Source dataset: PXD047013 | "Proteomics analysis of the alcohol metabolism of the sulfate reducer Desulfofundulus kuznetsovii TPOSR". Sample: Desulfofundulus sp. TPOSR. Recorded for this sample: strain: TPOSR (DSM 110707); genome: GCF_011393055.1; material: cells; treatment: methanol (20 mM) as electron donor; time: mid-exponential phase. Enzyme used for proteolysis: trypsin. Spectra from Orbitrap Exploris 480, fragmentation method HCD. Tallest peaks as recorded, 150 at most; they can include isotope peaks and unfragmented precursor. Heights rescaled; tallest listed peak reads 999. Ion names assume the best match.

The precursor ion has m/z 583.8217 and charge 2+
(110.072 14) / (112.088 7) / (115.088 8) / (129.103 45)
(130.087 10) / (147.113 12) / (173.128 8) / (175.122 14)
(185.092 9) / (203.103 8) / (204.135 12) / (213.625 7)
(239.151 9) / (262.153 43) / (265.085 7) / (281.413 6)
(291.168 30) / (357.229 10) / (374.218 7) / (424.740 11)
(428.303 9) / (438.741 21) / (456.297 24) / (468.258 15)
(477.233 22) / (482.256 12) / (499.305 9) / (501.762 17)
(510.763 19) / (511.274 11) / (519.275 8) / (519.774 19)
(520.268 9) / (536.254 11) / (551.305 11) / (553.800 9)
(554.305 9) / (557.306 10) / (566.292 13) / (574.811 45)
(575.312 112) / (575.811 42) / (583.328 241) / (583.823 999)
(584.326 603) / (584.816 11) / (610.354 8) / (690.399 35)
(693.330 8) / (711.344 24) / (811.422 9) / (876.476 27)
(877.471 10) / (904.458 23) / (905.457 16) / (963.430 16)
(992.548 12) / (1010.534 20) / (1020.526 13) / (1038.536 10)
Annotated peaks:
y1+: 147.113
y2+: 204.135
y3+: 291.168
y5+: 477.233
y7+: 711.344
b3+: 357.229
b4+: 456.297
b6+: 690.399
b7++: 374.218
b8+: 876.476
b8++: 438.741
b9++: 482.256
b10+: 1020.526
b10++: 510.763
y1-H2O+: 129.103
y1-NH3+: 130.087
y7-H2O+: 693.330
b10-H2O++: 501.762
a2+: 173.128
a4+: 428.303
prec-H2O++: 574.811
prec-NH3++: 575.312
prec++: 583.823
imm H: 110.072
imm R-NH3: 112.088
prec-NH3++ 13C: 575.811
prec++ 13C: 584.326
Suggested sequence: SLRVPHGESGK
Estimated probability: 0.99
Modified residues: none
Chemical formula: C49H83N17O16
Intensity explained: 78%
Protein match: DNA-directed RNA polymerase subunit beta (rpoB, A0A1M6LZP6)
Cleavage: one end was not made by the enzyme
Stretches of unproven order: S1-R3, P5-H6